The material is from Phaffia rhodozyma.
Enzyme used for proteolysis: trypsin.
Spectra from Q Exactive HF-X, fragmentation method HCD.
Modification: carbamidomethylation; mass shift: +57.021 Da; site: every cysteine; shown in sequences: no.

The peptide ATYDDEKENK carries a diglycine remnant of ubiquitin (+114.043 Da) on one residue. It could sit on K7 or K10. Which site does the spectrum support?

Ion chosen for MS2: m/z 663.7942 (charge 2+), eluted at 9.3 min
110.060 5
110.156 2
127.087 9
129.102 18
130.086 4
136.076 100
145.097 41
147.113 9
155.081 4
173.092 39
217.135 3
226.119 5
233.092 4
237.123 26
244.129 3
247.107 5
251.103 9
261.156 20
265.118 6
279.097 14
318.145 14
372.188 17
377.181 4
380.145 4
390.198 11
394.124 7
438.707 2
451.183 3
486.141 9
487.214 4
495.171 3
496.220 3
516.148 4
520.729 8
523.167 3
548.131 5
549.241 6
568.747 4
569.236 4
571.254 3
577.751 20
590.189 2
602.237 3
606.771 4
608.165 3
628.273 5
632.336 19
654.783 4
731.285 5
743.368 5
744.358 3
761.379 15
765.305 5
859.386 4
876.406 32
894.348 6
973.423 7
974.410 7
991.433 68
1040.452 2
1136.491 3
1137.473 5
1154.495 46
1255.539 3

Answer: K7 (ATYDDEK(gg)ENK). Putting the modification on K7 matches y1 at 147.113 and y3 at 390.198; putting it on K10 does not.

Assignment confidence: 99%
Identified fragments:
y1-H2O 129.102
y1-NH3 130.086
imm Y 136.076
a2 145.097
y1 147.113
b2-H2O 155.081
b2 173.092
internal TY-CO 237.123
y2-NH3 244.129
internal TY-H2O 247.107
internal YD-CO 251.103
y2 261.156
internal TY 265.118
internal YD 279.097
b3-H2O 318.145
y3-H2O 372.188
internal TYD 380.145
y3 390.198
internal YDD 394.124
y6²⁺ 438.707
b4 451.183
y7-H2O²⁺ 487.214
internal TYDD 495.171
y7²⁺ 496.220
internal YDDE 523.167
y8-H2O²⁺ 568.747
y8-NH3²⁺ 569.236
y8²⁺ 577.751
internal DDEK(gg) 602.237
y9²⁺ 628.273
y4 632.336
precursor-H2O²⁺ 654.783
y5-H2O 743.368
y5-NH3 744.358
y5 761.379
y6-NH3 859.386
y6 876.406
y7-H2O 973.423
y7-NH3 974.410
y7 991.433
y8-H2O 1136.491
y8-NH3 1137.473
y8 1154.495
y9 1255.539